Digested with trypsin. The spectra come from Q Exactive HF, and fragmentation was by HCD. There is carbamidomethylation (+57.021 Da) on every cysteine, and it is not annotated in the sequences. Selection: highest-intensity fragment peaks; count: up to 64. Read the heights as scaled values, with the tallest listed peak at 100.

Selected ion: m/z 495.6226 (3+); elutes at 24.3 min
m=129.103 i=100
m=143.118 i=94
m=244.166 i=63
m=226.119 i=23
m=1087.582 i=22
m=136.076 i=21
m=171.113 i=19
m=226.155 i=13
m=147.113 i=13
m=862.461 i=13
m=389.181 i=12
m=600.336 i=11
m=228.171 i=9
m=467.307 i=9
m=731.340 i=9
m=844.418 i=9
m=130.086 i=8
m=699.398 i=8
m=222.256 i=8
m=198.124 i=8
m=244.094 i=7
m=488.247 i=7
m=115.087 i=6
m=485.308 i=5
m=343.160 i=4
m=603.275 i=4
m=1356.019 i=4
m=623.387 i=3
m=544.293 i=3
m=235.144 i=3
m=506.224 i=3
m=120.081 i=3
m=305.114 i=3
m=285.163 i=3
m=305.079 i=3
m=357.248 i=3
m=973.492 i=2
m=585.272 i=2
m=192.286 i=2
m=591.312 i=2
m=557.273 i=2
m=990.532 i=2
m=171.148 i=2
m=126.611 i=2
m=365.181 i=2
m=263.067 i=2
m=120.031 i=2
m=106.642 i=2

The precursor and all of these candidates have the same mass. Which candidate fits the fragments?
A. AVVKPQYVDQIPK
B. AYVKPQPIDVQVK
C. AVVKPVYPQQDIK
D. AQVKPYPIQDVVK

Select A (AVVKPQYVDQIPK). Ion matches (b and y): 12 for A, 1 for B, 5 for C and 1 for D.

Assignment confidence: 99%
Marked peaks: y1-H2O (129.103) | y1-NH3 (130.086) | imm. Y (136.076) | a2 (143.118) | y1 (147.113) | b2 (171.113) | int(PQ-CO) (198.124) | int(PQ) (226.119) | y2-H2O (226.155) | int(VK) (228.171) | int(DQ) (244.094) | y2 (244.166) | int(VDQ) (343.160) | y3 (357.248) | int(PQY) (389.181) | y4 (485.308) | int(PQYV) (488.247) | int(QYVD) (506.224) | y9²⁺ (544.293) | y5 (600.336) | int(PQYVD) (603.275) | b6 (623.387) | y6 (699.398) | int(PQYVDQ) (731.340) | y7 (862.461) | y8-NH3 (973.492) | y8 (990.532) | y9 (1087.582)